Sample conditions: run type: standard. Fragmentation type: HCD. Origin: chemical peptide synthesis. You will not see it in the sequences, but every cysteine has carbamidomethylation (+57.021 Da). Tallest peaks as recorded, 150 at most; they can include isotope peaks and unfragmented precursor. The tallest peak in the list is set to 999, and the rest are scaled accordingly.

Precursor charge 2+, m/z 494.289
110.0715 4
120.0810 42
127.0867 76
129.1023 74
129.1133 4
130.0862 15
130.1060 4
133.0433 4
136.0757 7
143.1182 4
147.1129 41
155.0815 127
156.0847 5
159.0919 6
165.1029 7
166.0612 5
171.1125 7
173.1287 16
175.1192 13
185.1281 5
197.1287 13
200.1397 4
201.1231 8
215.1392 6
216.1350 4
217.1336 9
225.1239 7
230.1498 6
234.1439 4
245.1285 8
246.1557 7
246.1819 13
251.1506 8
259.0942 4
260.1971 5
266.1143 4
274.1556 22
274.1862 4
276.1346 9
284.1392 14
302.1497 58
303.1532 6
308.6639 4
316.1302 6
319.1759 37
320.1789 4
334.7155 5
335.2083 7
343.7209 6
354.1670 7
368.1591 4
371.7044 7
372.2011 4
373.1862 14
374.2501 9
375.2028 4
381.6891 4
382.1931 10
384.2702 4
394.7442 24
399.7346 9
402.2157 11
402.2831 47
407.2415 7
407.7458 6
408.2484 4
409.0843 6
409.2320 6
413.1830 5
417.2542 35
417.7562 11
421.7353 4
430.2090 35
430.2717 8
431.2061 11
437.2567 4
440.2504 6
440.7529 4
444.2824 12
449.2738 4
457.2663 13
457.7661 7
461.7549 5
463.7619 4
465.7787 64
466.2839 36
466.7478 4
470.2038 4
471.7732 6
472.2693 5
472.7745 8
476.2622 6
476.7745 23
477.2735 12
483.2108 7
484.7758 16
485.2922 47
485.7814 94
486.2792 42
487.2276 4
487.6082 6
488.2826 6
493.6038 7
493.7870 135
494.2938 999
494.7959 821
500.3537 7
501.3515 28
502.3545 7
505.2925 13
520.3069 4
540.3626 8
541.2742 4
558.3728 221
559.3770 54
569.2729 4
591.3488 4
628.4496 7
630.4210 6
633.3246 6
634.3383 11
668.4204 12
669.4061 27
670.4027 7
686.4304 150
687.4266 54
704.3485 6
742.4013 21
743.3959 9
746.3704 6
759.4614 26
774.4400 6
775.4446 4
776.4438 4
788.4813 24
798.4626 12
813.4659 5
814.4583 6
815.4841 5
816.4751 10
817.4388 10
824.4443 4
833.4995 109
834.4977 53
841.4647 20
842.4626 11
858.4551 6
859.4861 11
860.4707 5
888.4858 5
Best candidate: GPFQGVRVK
Confidence: confident
Modifications: none
Calculated mass: 986.5661 Da
Explained intensity: 78%
Neutral mass: 986.563 Da
Residues the ladder does not order: none
Interpreted peaks:
m/z 147.1129: y1
m/z 246.1819: y2
m/z 402.2831: y3
m/z 501.3515: y4
m/z 558.3728: y5
m/z 686.4304: y6
m/z 343.7209: y6^2
m/z 833.4995: y7
m/z 417.2542: y7^2
m/z 465.7787: y8^2
m/z 155.0815: b2
m/z 302.1497: b3
m/z 430.2090: b4
m/z 487.2276: b5
m/z 742.4013: b7
m/z 371.7044: b7^2
m/z 841.4647: b8
m/z 129.1023: y1-H2O
m/z 130.0862: y1-NH3
m/z 384.2702: y3-H2O
m/z 669.4061: y6-NH3
m/z 335.2083: y6-NH3^2
m/z 816.4751: y7-NH3
m/z 457.2663: y8-NH3^2
m/z 284.1392: b3-H2O
m/z 413.1830: b4-NH3
m/z 470.2038: b5-NH3
m/z 569.2729: b6-NH3
m/z 824.4443: b8-NH3
m/z 127.0867: a2
m/z 274.1556: a3
m/z 402.2157: a4
m/z 485.7814: precursor-NH3^2
m/z 494.2938: precursor^2
m/z 217.1336: int PF-CO
m/z 245.1285: int PF
m/z 276.1346: int FQ
m/z 373.1862: int PFQ
m/z 120.0810: F immonium
m/z 129.1133: R immonium
m/z 130.1060: y1-H2O isotope
m/z 156.0847: b2 isotope
m/z 303.1532: b3 isotope
m/z 417.7562: y7^2 isotope
m/z 457.7661: y8-NH3^2 isotope
m/z 466.2839: y8^2 isotope
m/z 486.2792: precursor-NH3^2 isotope
m/z 494.7959: precursor^2 isotope
m/z 502.3545: y4 isotope
m/z 559.3770: y5 isotope
m/z 834.4977: y7 isotope
m/z 842.4626: b8 isotope